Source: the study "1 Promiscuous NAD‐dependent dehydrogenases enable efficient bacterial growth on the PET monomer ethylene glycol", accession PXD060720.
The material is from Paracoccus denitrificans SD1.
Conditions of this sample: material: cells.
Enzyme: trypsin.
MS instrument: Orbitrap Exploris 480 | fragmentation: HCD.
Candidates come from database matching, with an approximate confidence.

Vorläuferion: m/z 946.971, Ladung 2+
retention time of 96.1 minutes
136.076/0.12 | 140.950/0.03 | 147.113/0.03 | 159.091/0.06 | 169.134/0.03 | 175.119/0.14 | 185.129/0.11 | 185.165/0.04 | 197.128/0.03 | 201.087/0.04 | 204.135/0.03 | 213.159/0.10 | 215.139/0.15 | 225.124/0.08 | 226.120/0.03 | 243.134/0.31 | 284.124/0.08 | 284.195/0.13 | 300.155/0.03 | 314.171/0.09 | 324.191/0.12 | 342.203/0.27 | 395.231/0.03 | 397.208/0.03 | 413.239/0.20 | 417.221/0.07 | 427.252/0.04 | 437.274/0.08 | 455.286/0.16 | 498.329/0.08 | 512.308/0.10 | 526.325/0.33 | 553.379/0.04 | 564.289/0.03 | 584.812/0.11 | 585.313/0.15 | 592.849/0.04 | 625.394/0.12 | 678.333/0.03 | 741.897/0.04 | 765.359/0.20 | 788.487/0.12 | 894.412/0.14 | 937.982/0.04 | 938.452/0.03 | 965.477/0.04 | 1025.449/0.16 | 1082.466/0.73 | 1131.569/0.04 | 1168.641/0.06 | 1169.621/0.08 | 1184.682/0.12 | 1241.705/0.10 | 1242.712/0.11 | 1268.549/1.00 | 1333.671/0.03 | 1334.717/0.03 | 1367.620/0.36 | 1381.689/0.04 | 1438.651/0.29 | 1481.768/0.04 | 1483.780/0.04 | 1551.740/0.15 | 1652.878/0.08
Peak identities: y1 +R 175.119, y4 +GAN 417.221, y5 +F 564.289, y6 +N 678.333, y7 +S 765.359, y8 +E 894.412, y9 +M 1025.449, y10 +G 1082.466, y11 +W 1268.549, y12 +V 1367.620, y13 +A 1438.651, y14 +L 1551.740, b2 +EI 243.134, b3 +V 342.203, b4 +L 455.286, b5 +A 526.325, b6 +V 625.394, b2-H2O 225.124, b3-H2O 324.191, b4-H2O 437.274, a2 215.139, a5 498.329, prec-NH3^2 938.452, internal LA 185.129, internal IV-CO 185.165, internal IV 213.159, internal VLA 284.195, Imm-W 159.091
Possible identities:
#1 EIVLAVWGMESNFGANR - near certain
Modifications: none; Molecular formula: C84H129N23O25S; Monoisotopic mass: 1891.9251 Da; Matched intensity: 71%; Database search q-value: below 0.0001; Organism: Paracoccus denitrificans